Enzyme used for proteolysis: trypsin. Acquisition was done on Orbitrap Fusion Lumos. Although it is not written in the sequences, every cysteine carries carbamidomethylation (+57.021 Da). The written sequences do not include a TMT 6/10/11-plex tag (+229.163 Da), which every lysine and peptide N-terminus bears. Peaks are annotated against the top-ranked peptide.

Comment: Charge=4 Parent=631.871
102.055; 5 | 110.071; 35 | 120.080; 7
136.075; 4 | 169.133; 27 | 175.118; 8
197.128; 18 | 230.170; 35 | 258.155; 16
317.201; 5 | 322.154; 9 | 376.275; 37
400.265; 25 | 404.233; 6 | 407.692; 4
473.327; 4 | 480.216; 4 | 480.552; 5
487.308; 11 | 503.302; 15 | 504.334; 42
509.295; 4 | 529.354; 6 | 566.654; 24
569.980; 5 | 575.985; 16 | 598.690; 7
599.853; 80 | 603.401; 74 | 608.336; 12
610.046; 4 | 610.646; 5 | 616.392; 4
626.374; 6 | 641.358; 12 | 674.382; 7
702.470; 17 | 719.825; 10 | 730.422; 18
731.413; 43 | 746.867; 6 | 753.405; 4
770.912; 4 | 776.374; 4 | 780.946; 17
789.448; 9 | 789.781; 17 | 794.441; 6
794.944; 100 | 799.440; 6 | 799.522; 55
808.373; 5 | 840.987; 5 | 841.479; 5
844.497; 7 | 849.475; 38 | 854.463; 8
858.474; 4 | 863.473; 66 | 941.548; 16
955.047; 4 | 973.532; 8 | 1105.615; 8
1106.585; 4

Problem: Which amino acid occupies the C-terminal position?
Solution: K = lysine.

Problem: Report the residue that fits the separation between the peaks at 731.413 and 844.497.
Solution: Spacing 113.084 -> leucine or isoleucine (L/I), residue mass 113.084.

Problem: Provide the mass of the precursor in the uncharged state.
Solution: 2523.455 Da, the result of (m/z minus 1.00728) times 4.

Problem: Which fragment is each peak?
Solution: y1 +K = 376.275 | y2 +Q = 504.334 | y3 +V = 603.401 | y4 +V = 702.470 | y5 +P = 799.522 | y5++ = 400.265 | y10++ = 840.987 | y11+++ +L = 598.690 | y12++ +D = 955.047 | b1 +S = 317.201 | b2 +S = 404.233 | b3 +V = 503.302 | b5 +LD = 731.413 | b6 +L = 844.497 | b7 +E = 973.532 | b9++ +EK = 730.422 | b10++ +E = 794.944 | b11++ +H = 863.473 | b11+++ = 575.985 | b12+++ +P = 608.336 | b13+++ +V = 641.358 | b14+++ +V = 674.382 | y2-NH3 = 487.308 | b11-H2O++ = 854.463 | PV-CO internal = 169.133 | PV internal = 197.128 | EKEH internal = 753.405 | imm. E = 102.055 | imm. H = 110.071 | tag ion = 230.170

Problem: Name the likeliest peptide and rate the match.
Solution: SSVLDLEEKEHPVVQK, secure

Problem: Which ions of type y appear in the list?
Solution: y1, y2, y3, y4, y5, y10, y11 and y12.